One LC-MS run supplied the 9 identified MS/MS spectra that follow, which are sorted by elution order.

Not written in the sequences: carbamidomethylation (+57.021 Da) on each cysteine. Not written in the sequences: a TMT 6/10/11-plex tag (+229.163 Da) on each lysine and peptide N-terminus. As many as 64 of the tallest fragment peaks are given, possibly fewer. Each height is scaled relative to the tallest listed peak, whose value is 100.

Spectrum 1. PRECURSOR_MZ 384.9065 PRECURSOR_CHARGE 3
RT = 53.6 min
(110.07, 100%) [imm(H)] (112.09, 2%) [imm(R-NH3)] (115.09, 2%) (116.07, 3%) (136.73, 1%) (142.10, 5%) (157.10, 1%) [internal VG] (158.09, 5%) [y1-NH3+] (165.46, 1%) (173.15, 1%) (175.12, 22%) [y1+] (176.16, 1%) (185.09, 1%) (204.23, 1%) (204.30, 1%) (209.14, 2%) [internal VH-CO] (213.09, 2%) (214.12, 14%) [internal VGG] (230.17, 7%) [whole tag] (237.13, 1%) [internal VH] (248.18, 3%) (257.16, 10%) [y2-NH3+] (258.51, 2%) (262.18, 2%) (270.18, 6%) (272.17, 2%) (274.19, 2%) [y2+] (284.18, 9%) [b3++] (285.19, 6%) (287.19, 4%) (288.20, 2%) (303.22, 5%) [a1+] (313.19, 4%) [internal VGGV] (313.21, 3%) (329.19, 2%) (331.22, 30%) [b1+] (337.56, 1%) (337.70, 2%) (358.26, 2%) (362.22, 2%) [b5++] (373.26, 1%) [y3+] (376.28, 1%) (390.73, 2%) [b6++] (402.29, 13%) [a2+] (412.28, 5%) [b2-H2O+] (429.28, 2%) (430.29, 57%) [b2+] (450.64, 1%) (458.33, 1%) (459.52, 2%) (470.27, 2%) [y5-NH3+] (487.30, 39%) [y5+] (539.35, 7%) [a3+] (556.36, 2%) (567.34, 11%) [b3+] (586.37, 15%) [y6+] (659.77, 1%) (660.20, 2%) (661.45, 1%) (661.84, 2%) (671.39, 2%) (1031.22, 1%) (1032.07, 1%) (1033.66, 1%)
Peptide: TVHVGGVVR
Confidence in the match: near certain
Modified residues: only the fixed ones; Cleavages seen: 8 of 8; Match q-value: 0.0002; Organism: Mus musculus

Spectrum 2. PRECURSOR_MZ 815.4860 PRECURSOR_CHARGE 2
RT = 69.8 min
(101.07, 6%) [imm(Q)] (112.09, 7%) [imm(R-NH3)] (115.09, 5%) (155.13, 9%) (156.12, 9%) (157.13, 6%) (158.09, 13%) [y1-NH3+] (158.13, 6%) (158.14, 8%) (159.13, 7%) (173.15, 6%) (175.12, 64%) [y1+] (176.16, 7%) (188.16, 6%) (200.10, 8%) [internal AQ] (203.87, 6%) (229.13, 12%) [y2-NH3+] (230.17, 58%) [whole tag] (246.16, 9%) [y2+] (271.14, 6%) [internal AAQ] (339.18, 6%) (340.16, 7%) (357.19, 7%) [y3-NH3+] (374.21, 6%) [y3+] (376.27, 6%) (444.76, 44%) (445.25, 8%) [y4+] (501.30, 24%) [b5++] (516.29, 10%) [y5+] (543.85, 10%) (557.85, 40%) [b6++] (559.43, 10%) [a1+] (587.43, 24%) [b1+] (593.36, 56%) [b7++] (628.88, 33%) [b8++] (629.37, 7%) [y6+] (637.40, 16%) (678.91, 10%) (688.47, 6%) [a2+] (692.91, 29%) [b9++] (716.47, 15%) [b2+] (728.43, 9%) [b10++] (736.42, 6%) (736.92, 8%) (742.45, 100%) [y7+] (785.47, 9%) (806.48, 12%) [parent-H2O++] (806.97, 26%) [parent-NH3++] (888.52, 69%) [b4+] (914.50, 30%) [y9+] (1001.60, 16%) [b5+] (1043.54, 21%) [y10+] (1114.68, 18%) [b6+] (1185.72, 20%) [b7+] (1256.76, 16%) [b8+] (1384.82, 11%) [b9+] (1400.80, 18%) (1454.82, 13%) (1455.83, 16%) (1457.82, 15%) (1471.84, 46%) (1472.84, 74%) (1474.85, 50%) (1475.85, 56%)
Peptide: KEGDLLAAQAR
Confidence in the match: near certain
Modified residues: only the fixed ones; Cleavages seen: 9 of 10; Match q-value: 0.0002; Organism: Mus musculus

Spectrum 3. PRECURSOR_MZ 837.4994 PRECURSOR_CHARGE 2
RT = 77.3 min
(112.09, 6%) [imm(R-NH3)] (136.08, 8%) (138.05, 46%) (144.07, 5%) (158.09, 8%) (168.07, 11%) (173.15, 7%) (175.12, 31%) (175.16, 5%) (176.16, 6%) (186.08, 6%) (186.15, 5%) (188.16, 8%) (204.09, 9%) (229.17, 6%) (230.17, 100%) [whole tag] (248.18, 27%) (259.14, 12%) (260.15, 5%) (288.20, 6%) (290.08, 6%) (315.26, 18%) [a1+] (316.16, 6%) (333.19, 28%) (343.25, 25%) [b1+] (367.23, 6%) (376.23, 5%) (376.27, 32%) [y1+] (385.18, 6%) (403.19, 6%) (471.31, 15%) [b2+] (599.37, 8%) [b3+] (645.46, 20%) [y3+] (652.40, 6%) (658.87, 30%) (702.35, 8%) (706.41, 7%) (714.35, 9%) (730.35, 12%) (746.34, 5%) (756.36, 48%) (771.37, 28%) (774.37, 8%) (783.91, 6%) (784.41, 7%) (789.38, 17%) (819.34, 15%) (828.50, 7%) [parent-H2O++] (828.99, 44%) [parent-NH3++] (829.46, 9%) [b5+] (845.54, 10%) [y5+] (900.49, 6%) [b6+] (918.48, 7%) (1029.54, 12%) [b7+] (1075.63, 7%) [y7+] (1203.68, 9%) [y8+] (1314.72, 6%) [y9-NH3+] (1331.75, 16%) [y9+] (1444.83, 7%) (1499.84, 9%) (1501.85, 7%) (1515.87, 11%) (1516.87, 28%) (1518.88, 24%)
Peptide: LQQTEAELRK
Confidence in the match: near certain
Modified residues: only the fixed ones; Cleavages seen: 7 of 9; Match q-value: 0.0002; Organism: Mus musculus

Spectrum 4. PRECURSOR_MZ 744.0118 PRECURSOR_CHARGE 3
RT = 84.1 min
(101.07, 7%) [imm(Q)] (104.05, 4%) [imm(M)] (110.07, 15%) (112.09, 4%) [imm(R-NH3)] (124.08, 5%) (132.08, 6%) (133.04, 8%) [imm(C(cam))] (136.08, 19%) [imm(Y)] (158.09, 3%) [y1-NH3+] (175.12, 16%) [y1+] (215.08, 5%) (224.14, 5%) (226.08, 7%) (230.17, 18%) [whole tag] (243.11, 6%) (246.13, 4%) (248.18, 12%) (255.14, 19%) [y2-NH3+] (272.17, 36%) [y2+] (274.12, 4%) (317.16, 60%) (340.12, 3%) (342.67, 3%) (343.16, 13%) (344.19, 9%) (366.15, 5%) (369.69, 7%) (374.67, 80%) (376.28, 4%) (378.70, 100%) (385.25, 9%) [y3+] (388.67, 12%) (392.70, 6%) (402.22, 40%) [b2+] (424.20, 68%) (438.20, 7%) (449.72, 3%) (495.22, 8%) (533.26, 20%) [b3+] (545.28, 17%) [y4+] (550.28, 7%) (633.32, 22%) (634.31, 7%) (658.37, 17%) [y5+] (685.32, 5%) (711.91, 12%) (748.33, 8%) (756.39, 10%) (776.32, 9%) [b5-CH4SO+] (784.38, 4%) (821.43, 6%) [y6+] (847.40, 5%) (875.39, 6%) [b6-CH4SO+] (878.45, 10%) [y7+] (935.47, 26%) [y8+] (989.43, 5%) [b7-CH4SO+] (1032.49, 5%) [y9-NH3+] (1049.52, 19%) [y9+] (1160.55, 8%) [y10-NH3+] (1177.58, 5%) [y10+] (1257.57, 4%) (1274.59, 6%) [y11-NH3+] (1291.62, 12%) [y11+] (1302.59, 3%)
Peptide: GDMM[Oxidation]CVNQNGGYLCIPR
Confidence in the match: very likely
Modified residues: oxidation on M4; Cleavages seen: 13 of 16; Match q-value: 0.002; Organism: Mus musculus

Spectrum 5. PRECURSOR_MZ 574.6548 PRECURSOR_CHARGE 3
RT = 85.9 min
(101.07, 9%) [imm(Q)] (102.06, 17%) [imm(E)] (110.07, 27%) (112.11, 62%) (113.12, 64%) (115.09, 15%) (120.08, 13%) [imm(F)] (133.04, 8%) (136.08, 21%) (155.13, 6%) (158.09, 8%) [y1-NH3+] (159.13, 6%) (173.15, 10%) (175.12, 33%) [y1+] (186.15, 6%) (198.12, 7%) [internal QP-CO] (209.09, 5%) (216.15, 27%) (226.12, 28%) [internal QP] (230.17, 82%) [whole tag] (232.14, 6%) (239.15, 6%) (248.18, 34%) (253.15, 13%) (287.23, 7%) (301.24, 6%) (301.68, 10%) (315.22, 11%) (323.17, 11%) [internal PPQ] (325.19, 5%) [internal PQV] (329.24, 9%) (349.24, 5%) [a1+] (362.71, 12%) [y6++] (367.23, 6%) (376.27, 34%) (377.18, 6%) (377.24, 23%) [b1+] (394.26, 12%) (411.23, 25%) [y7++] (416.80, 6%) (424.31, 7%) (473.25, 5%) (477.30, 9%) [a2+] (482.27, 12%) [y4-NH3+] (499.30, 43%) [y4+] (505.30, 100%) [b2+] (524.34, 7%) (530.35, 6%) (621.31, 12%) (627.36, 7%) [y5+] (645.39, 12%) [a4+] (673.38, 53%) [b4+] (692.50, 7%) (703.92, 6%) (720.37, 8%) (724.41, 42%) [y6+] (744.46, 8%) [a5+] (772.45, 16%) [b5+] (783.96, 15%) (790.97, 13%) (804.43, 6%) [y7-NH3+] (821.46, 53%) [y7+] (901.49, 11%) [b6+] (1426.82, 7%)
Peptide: FQPAVEPPQPQVR
Confidence in the match: near certain
Modified residues: only the fixed ones; Cleavages seen: 9 of 12; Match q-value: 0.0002; Organism: Mus musculus

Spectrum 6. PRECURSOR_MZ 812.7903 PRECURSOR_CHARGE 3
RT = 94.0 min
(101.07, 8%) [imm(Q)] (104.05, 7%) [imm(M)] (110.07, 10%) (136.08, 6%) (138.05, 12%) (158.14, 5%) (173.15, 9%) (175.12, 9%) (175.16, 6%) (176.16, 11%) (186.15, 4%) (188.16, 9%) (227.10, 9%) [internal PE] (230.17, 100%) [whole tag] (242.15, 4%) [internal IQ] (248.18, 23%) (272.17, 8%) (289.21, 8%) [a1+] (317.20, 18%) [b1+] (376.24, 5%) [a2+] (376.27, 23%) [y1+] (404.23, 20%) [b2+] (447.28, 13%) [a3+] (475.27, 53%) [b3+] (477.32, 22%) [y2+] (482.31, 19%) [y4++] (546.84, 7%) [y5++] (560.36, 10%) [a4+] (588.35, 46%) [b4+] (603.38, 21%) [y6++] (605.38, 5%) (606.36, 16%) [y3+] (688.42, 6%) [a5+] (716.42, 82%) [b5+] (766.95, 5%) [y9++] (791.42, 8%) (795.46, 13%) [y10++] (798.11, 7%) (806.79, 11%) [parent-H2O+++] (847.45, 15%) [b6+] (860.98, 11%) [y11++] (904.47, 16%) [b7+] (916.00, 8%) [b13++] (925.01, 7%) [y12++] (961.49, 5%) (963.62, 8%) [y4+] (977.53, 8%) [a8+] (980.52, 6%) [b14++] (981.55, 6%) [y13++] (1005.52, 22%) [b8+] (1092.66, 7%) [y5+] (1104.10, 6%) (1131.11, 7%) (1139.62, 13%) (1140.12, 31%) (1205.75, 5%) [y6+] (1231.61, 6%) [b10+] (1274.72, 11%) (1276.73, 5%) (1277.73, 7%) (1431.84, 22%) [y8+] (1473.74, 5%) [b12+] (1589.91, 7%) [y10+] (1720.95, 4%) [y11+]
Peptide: SSAIQMGTPELEKETK
Confidence in the match: near certain
Modified residues: only the fixed ones; Cleavages seen: 14 of 15; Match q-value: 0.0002; Organism: Mus musculus

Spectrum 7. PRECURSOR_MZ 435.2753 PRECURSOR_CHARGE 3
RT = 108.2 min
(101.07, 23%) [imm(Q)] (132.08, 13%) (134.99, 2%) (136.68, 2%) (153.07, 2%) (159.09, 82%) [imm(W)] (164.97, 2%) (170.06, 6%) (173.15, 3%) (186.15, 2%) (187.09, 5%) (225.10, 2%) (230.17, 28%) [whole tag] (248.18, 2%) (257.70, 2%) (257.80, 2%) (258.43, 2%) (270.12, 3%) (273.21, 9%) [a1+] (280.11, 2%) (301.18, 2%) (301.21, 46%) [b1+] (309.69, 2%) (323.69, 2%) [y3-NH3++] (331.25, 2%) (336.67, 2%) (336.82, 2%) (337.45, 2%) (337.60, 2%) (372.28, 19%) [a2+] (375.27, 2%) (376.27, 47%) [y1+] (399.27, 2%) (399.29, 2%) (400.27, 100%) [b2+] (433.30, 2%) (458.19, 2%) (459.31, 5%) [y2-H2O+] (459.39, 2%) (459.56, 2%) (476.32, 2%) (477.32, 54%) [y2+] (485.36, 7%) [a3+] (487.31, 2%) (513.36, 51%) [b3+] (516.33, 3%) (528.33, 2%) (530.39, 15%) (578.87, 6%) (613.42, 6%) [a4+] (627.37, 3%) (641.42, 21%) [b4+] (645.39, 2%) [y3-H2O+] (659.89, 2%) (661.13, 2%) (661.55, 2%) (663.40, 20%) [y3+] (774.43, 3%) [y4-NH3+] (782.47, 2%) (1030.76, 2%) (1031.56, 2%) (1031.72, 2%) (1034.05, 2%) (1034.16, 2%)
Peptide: AVLQWTK
Confidence in the match: near certain
Modified residues: only the fixed ones; Cleavages seen: 6 of 6; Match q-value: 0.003; Organism: Mus musculus

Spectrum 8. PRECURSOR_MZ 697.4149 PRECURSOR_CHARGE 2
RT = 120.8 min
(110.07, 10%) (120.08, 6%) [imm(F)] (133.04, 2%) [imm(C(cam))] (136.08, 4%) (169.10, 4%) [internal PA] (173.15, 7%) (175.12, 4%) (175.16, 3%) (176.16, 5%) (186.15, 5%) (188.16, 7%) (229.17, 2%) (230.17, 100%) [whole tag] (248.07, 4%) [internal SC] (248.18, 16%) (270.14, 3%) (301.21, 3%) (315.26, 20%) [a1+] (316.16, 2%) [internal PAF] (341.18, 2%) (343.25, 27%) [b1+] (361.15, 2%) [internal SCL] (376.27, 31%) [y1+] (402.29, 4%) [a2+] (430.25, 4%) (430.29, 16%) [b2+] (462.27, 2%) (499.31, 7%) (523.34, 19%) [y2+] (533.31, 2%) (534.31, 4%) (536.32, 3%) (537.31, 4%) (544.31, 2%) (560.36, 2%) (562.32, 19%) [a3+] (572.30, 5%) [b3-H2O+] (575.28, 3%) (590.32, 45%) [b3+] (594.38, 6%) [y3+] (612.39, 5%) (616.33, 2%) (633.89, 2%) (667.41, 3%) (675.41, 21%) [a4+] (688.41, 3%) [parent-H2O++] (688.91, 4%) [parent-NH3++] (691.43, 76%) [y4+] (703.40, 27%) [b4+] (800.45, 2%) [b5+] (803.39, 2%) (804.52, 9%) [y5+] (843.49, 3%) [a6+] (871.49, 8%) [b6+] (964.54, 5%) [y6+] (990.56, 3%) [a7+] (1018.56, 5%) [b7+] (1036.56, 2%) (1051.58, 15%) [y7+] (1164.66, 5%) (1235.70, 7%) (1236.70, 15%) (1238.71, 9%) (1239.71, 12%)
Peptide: LSCLPAFK
Confidence in the match: near certain
Modified residues: only the fixed ones; Cleavages seen: 7 of 7; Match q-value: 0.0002; Organism: Mus musculus

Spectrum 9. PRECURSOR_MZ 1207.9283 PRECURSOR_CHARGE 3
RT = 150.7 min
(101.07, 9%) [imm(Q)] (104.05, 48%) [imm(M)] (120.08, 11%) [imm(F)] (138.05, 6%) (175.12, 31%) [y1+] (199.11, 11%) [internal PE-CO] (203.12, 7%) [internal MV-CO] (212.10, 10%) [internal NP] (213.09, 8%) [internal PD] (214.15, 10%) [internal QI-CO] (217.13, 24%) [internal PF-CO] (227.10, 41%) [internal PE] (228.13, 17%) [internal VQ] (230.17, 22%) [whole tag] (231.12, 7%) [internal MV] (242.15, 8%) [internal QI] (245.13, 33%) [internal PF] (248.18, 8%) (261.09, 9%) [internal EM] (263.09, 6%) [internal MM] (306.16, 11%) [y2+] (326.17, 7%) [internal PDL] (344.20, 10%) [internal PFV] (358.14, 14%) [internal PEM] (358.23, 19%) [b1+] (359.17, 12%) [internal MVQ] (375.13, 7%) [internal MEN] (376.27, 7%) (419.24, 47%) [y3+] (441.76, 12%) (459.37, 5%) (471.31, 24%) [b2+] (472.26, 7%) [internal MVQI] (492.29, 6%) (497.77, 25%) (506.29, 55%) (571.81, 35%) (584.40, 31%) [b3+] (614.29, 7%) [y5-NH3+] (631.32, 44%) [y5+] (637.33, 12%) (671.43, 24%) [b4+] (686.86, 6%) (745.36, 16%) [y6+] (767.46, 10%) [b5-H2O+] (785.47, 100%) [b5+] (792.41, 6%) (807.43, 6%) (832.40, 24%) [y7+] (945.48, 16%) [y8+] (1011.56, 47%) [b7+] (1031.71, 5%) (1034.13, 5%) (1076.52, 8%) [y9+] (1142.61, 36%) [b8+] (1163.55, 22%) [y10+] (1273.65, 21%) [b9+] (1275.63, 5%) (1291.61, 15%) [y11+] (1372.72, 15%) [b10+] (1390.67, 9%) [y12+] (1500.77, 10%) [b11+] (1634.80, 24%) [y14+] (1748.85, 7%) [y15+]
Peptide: QLLSNPEMMVQIMENPFVQSMLSNPDLMR
Confidence in the match: near certain
Modified residues: only the fixed ones; Cleavages seen: 23 of 28; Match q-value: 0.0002; Organism: Mus musculus

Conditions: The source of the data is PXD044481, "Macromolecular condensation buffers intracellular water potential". Organism of origin: Mus musculus. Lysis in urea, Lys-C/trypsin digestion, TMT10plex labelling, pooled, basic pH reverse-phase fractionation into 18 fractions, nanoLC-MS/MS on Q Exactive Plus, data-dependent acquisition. Sample details: material: primary lung fibroblasts; tmt channels: control, hypoosmotic, hyperosmotic, low temperature, high temperature (duplicates) mixed in one run. Digest: trypsin. Precursor fragmentation: HCD.